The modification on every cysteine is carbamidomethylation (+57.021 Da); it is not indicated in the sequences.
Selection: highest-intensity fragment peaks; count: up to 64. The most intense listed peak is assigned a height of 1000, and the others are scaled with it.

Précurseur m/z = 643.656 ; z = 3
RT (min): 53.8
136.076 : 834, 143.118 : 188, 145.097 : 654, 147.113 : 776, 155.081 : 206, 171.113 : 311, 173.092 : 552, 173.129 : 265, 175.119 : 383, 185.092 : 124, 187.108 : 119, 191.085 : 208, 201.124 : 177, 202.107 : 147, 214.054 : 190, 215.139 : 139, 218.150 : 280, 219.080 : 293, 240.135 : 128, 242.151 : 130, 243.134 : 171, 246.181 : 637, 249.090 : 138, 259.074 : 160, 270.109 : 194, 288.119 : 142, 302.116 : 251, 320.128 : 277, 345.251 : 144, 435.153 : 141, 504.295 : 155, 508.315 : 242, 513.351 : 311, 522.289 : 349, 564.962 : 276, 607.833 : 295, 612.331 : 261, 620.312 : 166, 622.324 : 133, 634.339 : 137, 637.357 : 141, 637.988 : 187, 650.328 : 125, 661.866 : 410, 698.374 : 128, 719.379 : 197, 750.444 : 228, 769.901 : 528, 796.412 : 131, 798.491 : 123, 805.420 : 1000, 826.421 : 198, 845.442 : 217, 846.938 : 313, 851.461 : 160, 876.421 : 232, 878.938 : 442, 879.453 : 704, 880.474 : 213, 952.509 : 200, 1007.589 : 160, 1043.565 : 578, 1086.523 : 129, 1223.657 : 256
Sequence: ATM[Oxidation]ATDVSEKELEYVVK
Certainty: very high
Share of listed intensity explained: 62% | Backbone bonds with an ion: 13 of 16 | Source protein: SHSP domain-containing protein (Esi_0255_0014, D7FTP7) | Observed mass: 1927.946 Da
Assignments: imm Y (136.076); a2 (145.097); y1 (147.113); b2-H2O (155.081); b2 (173.092); y3++ (173.129); internal VS (187.108); internal M[Oxidation]A-CO (191.085); internal EL-CO (215.139); internal M[Oxidation]A (219.080); internal EL (243.134); y2 (246.181); internal TM[Oxidation] (249.090); internal ATD-H2O (270.109); internal ATD (288.119); b3-H2O (302.116); b3 (320.128); y3 (345.251); internal M[Oxidation]ATD (435.153); y8++ (504.295); y4 (508.315); y10++ (612.331); precursor-CH4SO+++ (622.324); y5 (637.357); precursor-NH3+++ (637.988); y11++ (661.866); y12++ (719.379); y6 (750.444); y13++ (769.901); y14-H2O++ (796.412); y14++ (805.420); y15-CH4SO++ (846.938); y15++ (878.938); y8 (1007.589); y10 (1223.657)

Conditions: Species sampled: Ectocarpus siliculosus. Conditions of this sample: strain: Ec32; material: histones from isolated nuclei; extract: acid-extracted histones, SDS-PAGE gel band, protease digest. Digestion enzyme: trypsin. The instrument was Q Exactive HF-X, and the fragmentation method was HCD.